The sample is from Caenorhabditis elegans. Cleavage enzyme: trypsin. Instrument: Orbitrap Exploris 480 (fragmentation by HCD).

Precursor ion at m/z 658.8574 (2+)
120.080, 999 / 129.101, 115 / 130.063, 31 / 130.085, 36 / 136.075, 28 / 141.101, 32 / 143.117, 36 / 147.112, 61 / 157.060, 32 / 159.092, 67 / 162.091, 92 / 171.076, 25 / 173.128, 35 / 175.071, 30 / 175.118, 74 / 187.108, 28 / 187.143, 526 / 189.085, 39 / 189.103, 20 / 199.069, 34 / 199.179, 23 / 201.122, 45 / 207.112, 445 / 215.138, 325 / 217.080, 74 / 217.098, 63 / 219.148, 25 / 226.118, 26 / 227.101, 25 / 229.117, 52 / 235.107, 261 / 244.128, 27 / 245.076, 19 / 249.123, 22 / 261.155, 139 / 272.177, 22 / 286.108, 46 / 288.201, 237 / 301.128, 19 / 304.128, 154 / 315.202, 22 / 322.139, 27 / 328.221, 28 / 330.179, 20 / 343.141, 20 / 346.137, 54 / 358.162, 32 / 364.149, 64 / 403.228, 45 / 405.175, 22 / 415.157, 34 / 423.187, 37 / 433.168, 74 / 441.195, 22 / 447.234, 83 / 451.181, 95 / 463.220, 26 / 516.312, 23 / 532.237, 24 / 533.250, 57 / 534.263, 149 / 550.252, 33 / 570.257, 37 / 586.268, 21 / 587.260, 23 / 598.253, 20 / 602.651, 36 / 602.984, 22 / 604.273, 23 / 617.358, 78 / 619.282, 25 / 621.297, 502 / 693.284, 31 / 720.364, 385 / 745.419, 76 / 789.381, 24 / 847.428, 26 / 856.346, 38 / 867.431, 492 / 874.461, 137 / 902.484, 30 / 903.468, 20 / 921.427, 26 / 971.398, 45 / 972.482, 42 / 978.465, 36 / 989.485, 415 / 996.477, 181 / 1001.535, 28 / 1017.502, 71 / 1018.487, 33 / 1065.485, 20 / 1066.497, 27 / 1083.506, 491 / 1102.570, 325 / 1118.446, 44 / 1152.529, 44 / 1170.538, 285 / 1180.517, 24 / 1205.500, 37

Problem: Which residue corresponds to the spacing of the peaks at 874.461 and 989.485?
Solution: A residue mass of 115.027, that of aspartate (D), matches the observed gap of 115.024.

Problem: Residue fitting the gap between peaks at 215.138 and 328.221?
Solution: Gap 113.083: leucine or isoleucine (L/I), residue mass 113.084.

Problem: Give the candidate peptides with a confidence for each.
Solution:
1. TLIDEQTIDIR, probability 99%

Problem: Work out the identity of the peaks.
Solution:
175.118 → y1
288.201 → y2
403.228 → y3
516.312 → y4
617.358 → y5
745.419 → y6
874.461 → y7
989.485 → y8
1102.570 → y9
215.138 → b2
328.221 → b3
187.143 → a2
358.162 → internal-IDE